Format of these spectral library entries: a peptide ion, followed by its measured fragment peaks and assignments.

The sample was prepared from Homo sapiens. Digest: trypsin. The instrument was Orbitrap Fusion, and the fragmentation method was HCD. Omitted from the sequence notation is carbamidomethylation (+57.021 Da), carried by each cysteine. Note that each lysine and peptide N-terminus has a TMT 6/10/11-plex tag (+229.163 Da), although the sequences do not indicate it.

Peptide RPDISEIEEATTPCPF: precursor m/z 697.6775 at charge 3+
263.138 [100.0] = y2;
649.841 [63.1] = b9²⁺;
585.318 [50.2] = b8²⁺;
230.095 [30.0] = int. PC-CO;
727.378 [28.7] = b11-H2O²⁺ M+1;
726.880 [26.9] = b11-H2O²⁺;
258.090 [26.5] = int. PC;
685.360 [25.3] = b10²⁺;
464.256 [23.9] = b6²⁺;
230.169 [20.9] = intact tag;
226.271 [15.9];
520.802 [15.8] = b7²⁺;
248.180 [13.5];
635.845 [12.9];
376.274 [11.9];
1169.630 [11.1] = b8;
133.043 [11.1] = imm C(cam);
927.500 [10.8] = b6;
598.356 [10.8] = b3;
1298.673 [10.3] = b9;
299.678 [9.9] = b3²⁺;
735.891 [9.3] = b11²⁺;
506.800 [6.9];
470.759 [6.3];
1369.700 [6.2] = b10;
120.081 [6.2] = imm F;
571.321 [6.1];
755.396 [6.0];
185.092 [5.7];
386.270 [5.7] = b1;
530.830 [5.3];
768.400 [4.9];
713.875 [4.8];
450.258 [4.8];
1299.654 [4.7];
1040.600 [4.6] = b7;
1543.826 [4.6];
1270.678 [4.6] = a9;
1141.639 [4.3] = a8;
721.887 [4.3];
1452.744 [4.3] = b11-H2O;
124.087 [4.2];
732.407 [4.2];
175.118 [4.1];
910.498 [4.1];
671.377 [4.0];
423.168 [3.8] = y3;
736.379 [3.7];
155.080 [3.6];
520.309 [3.6];
183.076 [3.5];
1341.724 [3.4] = a10;
1271.659 [3.2];
136.076 [3.1];
199.107 [3.0] = int. TP;
899.512 [3.0] = a6;
581.320 [3.0] = b3-NH3;
584.827 [3.0];
726.377 [3.0];
777.400 [3.0] = b12-H2O²⁺;
1443.781 [3.0];
640.834 [2.9] = b9-H2O²⁺;
266.114 [2.9];
167.081 [2.9]
Chance of being right: 0.99

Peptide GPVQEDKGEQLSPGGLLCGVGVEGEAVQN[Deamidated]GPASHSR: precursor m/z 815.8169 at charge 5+
783.478 [100.0];
711.351 [96.3] = y7;
230.170 [88.8] = intact tag;
863.973 [81.1] = b12²⁺;
763.912 [78.7] = b10²⁺;
1253.588 [53.0] = y12;
820.452 [48.2] = b11²⁺;
969.516 [45.0] = b15²⁺;
699.881 [44.8] = b9²⁺;
954.434 [44.8] = y9;
826.376 [44.5] = y8;
376.275 [42.0];
854.965 [37.7] = b12-H2O²⁺;
248.180 [37.5];
136.075 [36.8];
729.429 [35.4];
175.119 [34.7] = y1;
728.922 [30.7];
1026.062 [30.5] = b16²⁺;
212.102 [30.3] = int. PGG;
806.963 [26.6];
644.879 [25.1];
1474.819 [24.5];
483.310 [24.5] = b3;
798.374 [24.0] = y16²⁺;
606.852 [23.3] = b7²⁺;
806.445 [22.4];
784.469 [22.0];
702.390 [21.8];
297.190 [19.9];
1310.609 [19.9] = y13;
572.309 [19.8];
801.455 [19.2];
1082.620 [18.6];
226.276 [18.1];
849.970 [17.9];
1473.832 [17.9];
486.248 [17.7] = y4;
749.922 [17.6];
1124.541 [17.5] = y11;
325.187 [17.4] = int. PVQ;
1255.569 [17.4];
1012.565 [17.3];
654.332 [16.8] = y6;
1439.664 [16.8] = y14;
953.506 [16.6];
937.423 [16.5] = y9-NH3;
782.974 [16.4];
1053.506 [15.9] = y10;
788.435 [15.9];
473.327 [15.9];
1475.800 [15.9];
787.460 [15.8];
133.043 [15.7] = imm C(cam);
601.363 [15.5];
772.438 [15.4];
916.482 [14.0];
938.466 [13.9];
414.292 [13.4];
797.452 [13.3];
993.477 [13.2];
635.359 [13.1] = b8²⁺;
800.948 [13.1];
810.451 [13.1]
Chance of being right: 0.99

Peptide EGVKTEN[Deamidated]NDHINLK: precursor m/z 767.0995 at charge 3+
230.170 [100.0] = intact tag;
609.341 [62.7] = b7²⁺;
723.878 [58.5] = b9²⁺;
603.401 [56.4] = y3;
376.275 [52.7] = y1;
1071.580 [32.3];
716.487 [28.8] = y4;
226.270 [26.1];
248.180 [26.0];
792.406 [25.8] = b10²⁺;
666.366 [24.3] = b8²⁺;
853.539 [23.5] = y5;
1082.616 [19.2] = y7;
489.359 [18.3] = y2;
551.823 [15.5] = b6²⁺;
761.423 [15.4] = precursor-NH3³⁺;
608.842 [14.4];
502.787 [14.4];
424.761 [14.3];
359.212 [13.8] = b1;
1071.088 [12.0];
1063.577 [11.8];
438.759 [11.7];
159.092 [11.1];
560.834 [10.4];
175.119 [10.4];
1217.668 [10.2] = b7;
761.088 [10.1] = precursor-H2O³⁺;
968.576 [9.7] = y6;
778.907 [9.7];
1197.636 [9.6] = y8;
1062.569 [9.6];
188.160 [9.4];
173.149 [8.8];
487.308 [8.7] = b5²⁺;
778.410 [8.7];
1073.606 [8.4];
382.218 [8.2];
906.473 [8.2] = b12²⁺ M+1;
723.374 [8.2];
416.234 [8.1] = b2;
1063.085 [8.0];
176.160 [7.7];
1061.558 [7.5];
331.217 [7.4] = a1;
157.131 [7.2];
515.304 [7.2] = b3;
272.191 [7.0];
971.028 [6.7] = y13²⁺;
436.780 [6.6] = b4²⁺;
175.156 [6.4];
1060.548 [6.3];
694.392 [6.2];
905.976 [6.2] = b12²⁺;
156.122 [6.2];
230.197 [6.2];
1446.738 [6.0] = b9;
1102.646 [6.0] = b6;
463.311 [6.0];
715.374 [5.9] = b9-NH3²⁺;
1331.708 [5.9] = b8;
1035.558 [5.9];
158.092 [5.9];
717.467 [5.8]
Chance of being right: 0.98

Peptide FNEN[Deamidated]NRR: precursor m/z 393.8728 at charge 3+
223.134 [100.0] = y3²⁺;
359.195 [88.8];
120.080 [57.6] = imm F;
175.118 [55.7] = y1;
235.151 [47.1];
230.169 [38.8] = intact tag;
491.281 [25.1] = b2;
191.635 [22.7];
377.238 [22.3] = b1;
342.180 [19.5];
735.348 [18.9] = b4;
214.622 [16.0] = y3-NH3²⁺;
289.161 [14.5];
158.092 [13.8] = y1-NH3;
579.283 [12.8];
512.248 [12.7];
176.586 [9.4];
349.243 [9.3] = a1;
428.233 [9.2] = y3-NH3;
683.352 [9.2];
280.648 [8.9] = y4²⁺;
246.155 [8.2];
249.149 [7.7];
490.248 [7.5];
786.353 [7.5] = y6-NH3;
543.260 [7.2] = y4-NH3;
489.252 [7.2];
511.748 [7.0];
666.321 [6.9];
415.714 [6.7];
328.182 [6.3];
475.723 [6.3];
620.326 [6.2] = b3;
226.257 [5.9];
402.197 [5.8];
254.124 [5.1];
324.178 [5.0];
420.742 [4.7];
314.191 [4.4] = y2-NH3;
830.418 [4.4];
487.304 [4.3];
185.101 [4.3];
166.113 [4.3] = y2²⁺;
463.287 [4.3] = a2;
191.118 [4.3];
272.136 [4.3] = y4-NH3²⁺;
511.238 [4.2];
592.328 [4.1] = a3;
411.208 [3.9];
655.363 [3.9];
229.130 [3.6];
451.230 [3.4];
271.151 [3.4] = int. NR;
358.860 [3.4];
120.091 [3.3];
672.307 [3.3] = y5-NH3;
171.105 [3.2];
475.274 [3.2];
364.201 [3.2];
229.187 [3.2];
402.690 [3.1];
331.218 [3.1] = y2;
157.108 [3.1] = y1-H2O;
317.186 [3.1]
Chance of being right: 0.99

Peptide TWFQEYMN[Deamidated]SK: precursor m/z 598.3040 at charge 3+
530.848 [100.0];
136.075 [85.7] = imm Y;
120.080 [81.1] = imm F;
463.307 [74.2] = y2;
578.334 [56.4] = y3;
230.169 [54.7] = intact tag;
580.382 [51.5];
680.358 [47.2];
376.275 [34.7] = y1;
921.466 [33.4] = b5;
664.365 [33.1] = b3;
517.294 [32.2] = b2;
566.384 [29.5];
792.422 [28.8] = b4;
155.081 [26.3];
181.097 [25.7];
502.336 [25.2];
657.419 [23.8];
709.373 [23.7] = y4;
428.803 [22.7];
372.262 [22.6];
476.777 [22.3];
358.264 [20.7] = y1-H2O;
318.688 [19.0];
226.118 [17.9];
623.333 [17.6];
681.373 [15.0];
1060.689 [14.5];
331.217 [14.3] = b1;
541.300 [13.3];
527.300 [12.0];
893.478 [11.6];
226.271 [11.5];
488.342 [11.2];
300.169 [11.1];
414.806 [11.0];
1159.761 [10.6];
219.112 [10.0];
248.180 [9.3];
209.091 [9.3];
777.417 [8.8];
241.080 [8.5];
636.368 [8.3] = a3;
402.217 [7.7];
153.102 [7.3];
764.425 [6.5] = a4;
198.123 [6.4];
530.346 [6.4];
1131.770 [6.2];
856.598 [6.1];
743.515 [6.0];
1003.659 [6.0];
571.338 [5.5];
405.266 [5.4];
400.199 [5.3];
173.150 [5.3];
516.851 [5.3];
535.303 [5.3];
562.346 [5.1];
489.298 [5.1] = a2;
159.091 [4.9] = imm W;
579.878 [4.8];
322.727 [4.8];
280.220 [4.8]
Chance of being right: 0.99

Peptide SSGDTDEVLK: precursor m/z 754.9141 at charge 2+
230.170 [100.0] = intact tag;
1351.694 [48.0];
376.276 [46.2] = y1;
576.281 [34.6] = b4;
921.398 [33.3] = b7;
792.354 [31.4] = b6;
1020.475 [25.0] = b8;
489.359 [24.7] = y2;
1350.696 [24.7];
317.201 [19.6] = b1;
717.472 [19.6] = y4;
1133.540 [15.8] = b9;
933.548 [14.3] = y6;
1279.642 [13.6];
688.866 [12.3];
674.348 [11.7];
588.427 [9.7] = y3;
188.159 [9.6];
1192.615 [8.9] = y9;
992.467 [8.6] = a8;
226.284 [8.5];
175.118 [8.5];
682.863 [8.4];
289.206 [8.0] = a1;
746.405 [7.9] = precursor-NH3²⁺;
710.368 [7.9];
745.902 [7.6] = precursor-H2O²⁺;
173.149 [7.3];
1334.682 [7.2];
1349.712 [7.1];
1333.679 [6.8];
248.180 [6.7];
774.373 [6.5];
345.195 [6.1];
176.159 [6.1];
175.155 [6.0];
893.401 [5.9] = a7;
273.212 [5.9];
1105.573 [5.6] = y8;
404.232 [5.1] = b2;
873.446 [5.0];
446.244 [5.0];
1151.592 [4.8];
635.375 [4.8];
745.406 [4.7];
1134.558 [4.7];
903.536 [4.6];
301.207 [4.5];
186.152 [4.5];
507.314 [4.3];
1207.614 [4.3];
1355.718 [4.3];
1336.656 [4.2];
773.383 [4.2];
226.250 [4.0];
229.166 [3.9];
832.500 [3.9] = y5;
461.257 [3.6] = b3;
490.262 [3.5];
902.527 [3.5];
1193.603 [3.4];
120.080 [3.4];
699.464 [3.4] = y4-H2O;
677.332 [3.3] = b5
Chance of being right: 0.99